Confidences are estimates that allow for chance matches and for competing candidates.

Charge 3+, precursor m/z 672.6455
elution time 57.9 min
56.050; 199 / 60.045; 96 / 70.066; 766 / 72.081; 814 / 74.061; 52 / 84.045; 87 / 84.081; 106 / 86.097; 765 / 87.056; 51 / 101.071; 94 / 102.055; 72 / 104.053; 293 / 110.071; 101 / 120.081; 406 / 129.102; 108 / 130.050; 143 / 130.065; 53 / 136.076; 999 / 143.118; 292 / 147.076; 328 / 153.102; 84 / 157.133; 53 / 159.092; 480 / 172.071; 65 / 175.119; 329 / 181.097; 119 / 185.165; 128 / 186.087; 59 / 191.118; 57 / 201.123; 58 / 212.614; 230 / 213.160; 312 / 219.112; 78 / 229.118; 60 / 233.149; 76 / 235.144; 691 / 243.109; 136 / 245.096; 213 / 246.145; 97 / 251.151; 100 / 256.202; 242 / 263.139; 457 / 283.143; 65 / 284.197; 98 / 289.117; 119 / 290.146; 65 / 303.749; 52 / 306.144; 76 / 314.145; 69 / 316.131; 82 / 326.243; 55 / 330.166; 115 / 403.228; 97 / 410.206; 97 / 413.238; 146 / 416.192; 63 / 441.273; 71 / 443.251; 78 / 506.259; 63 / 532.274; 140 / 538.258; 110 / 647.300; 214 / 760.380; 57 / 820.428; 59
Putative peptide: VYFAGNAMSPM(+15.99)ALDELDR [possible]; else VYFAGNAM(+15.99)SPMALDELDR [possible]
Same sequence; the site is what is uncertain.
Protein match: Glucose-6-phosphate isomerase (pgi, A0ABM9N0D9)
Measured neutral mass: 2014.915 Da
Labelled peaks, taking the likeliest candidate:
* 136.076 = imm(Y)
* 72.081 = imm(V)
* 70.066 = imm(P)
* 86.097 = imm(L/I)
* 235.144 = a2
* 263.139 = b2
* 120.081 = imm(F)
* 175.119 = y1
* 104.053 = imm(M)
* 647.300 = y5
* 245.096 = int. PM(+15.99)
* 532.274 = y4
* 243.109 = int. AGN
* 538.258 = b5
* 403.228 = y3
* 410.206 = b3
* 60.045 = imm(S)
* 84.045 = imm(E-H2O)
* 316.131 = int. MSP
* 219.112 = int. FA
* 102.055 = imm(E)
* 314.145 = int. AGNA
* 290.146 = y2
* 172.071 = int. GN
* 229.118 = int. LD
* 186.087 = int. NA
* 201.123 = int. LD-CO
* 191.118 = int. FA-CO
* 760.380 = y6
* 87.056 = imm(N)

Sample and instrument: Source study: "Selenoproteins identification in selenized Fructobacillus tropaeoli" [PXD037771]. Organism of origin: Fructobacillus tropaeoli. The sample: strain: CRL 2034; material: cell-free extract; medium: MRSf; time: 24 h growth; extract: size-exclusion chromatography selenium peak fraction, trypsin digest. The proteins had been digested by trypsin. Instrument = Q Exactive HF; fragmentation = HCD.